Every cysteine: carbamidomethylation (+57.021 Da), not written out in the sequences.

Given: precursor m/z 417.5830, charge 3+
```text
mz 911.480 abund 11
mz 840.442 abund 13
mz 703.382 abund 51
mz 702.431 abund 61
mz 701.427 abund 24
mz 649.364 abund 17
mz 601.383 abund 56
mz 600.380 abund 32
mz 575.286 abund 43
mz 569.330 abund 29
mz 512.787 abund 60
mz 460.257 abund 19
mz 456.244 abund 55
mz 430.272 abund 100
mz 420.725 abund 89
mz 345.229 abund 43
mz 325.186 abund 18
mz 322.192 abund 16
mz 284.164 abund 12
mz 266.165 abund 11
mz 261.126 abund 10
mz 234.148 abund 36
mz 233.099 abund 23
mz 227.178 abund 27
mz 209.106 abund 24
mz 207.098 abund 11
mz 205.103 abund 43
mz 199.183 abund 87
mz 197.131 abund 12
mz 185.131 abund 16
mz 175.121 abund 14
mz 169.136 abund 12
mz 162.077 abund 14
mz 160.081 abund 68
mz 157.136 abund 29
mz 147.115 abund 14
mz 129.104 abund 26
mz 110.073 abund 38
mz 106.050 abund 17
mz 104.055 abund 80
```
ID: LLIAHKDDIGR (prob. 99%)
Modifications: none
Share of listed intensity explained: 49%
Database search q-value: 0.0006
From protein: Glycerol dehydrogenase (RAK27_13715, A0AAW9K559)
Residues: 33-43
Species: Carnobacterium maltaromaticum
Neutral mass: 1249.727 Da
Peptide ends: one end was not made by the enzyme
Peak annotations: imm. H at 110.073, internal-IA-CO at 157.136, y1 at 175.121, internal-IA at 185.131, a2 at 199.183, internal-AH at 209.106, b2 at 227.178, internal-HK at 266.165, internal-IAH at 322.192, y3 at 345.229, y7 2+ at 420.725, y8 2+ at 456.244, y4 at 460.257, y9 2+ at 512.787, y10 2+ at 569.330, y5 at 575.286, y6 at 703.382, y7 at 840.442, y8 at 911.480

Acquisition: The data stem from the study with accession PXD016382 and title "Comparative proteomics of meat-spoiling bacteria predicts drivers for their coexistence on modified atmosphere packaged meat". Recorded for this sample: material: bacterial cells; medium: meat simulation medium; time: exponential growth phase. Enzyme: trypsin. MS/MS on Q Exactive HF-X, fragmentation by HCD.